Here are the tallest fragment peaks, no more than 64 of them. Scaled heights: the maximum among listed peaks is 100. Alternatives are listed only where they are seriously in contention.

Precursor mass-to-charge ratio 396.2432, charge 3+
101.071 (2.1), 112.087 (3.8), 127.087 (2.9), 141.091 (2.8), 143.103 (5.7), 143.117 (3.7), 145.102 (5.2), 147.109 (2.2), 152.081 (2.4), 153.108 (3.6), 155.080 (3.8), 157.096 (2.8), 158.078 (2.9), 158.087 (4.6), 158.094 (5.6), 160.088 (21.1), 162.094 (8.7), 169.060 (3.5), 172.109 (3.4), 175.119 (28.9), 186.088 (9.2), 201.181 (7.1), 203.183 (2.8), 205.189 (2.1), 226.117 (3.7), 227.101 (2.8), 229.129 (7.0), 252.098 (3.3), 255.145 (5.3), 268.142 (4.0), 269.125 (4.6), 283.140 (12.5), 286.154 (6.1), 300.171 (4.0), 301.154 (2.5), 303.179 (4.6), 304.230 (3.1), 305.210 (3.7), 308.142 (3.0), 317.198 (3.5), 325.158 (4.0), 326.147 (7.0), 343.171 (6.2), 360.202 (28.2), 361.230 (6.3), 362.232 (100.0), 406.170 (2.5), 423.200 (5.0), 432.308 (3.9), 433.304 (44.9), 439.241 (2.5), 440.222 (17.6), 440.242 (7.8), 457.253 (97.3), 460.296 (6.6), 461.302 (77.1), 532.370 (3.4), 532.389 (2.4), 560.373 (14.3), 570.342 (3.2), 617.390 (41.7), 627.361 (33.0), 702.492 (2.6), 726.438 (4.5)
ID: [iTRAQ8plex]-GVVGLPGQR [0.99]
Molecular formula: C45[13C]7H91N16[15N]O14 | Precursor mass error: -5.0 ppm | Bonds covered: 8 of 8 | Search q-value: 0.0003 | Species: Mus musculus | Precursor neutral mass: 1185.708 Da
Peak labels:
ion	m/z
y1	175.119
y2	303.179
y3	360.202
y4	457.253
y4(2+)	229.129
y5	570.342
y6	627.361
y7	726.438
b1	362.232
b2	461.302
b3	560.373
b4	617.390
y1-17	158.094
y2-17	286.154
y3-17	343.171
y4-18	439.241
y4-17	440.222
a2	433.304
a3	532.370
int VG	157.096
int GQ	186.088
int PGQ	283.140
immonium Q	101.071
immonium R-17	112.087

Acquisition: The sample is from Mus musculus. Conditions of this sample: material: cultured fibroblast cells; time: 24 h treatment; medium: DMEM with 10% fetal bovine serum; mixed in run: normal NIH-3T3 and Ras-transformed NIH-3T3 cells treated with vehicle (DMSO), geldanamycin, PU-H71 or pochoxime A. The enzyme used for digestion was trypsin. The peptides were measured on TripleTOF 5600.